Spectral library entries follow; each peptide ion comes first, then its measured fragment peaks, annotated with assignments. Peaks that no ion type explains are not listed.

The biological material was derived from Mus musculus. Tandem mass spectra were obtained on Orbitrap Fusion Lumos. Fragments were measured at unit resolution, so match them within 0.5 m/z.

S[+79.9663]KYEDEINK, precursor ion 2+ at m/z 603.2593
129.04 (rel. 29) y1-H2O,
136.13 (rel. 20) imm Y,
147.15 (rel. 16) y1,
261.08 (rel. 24) y2,
278.94 (rel. 100) b2-NH3,
374.15 (rel. 29) y3,
618.26 (rel. 25) y5,
910.29 (rel. 63) y7,
911.30 (rel. 31) y7 M+1
Reliability: confident, 99%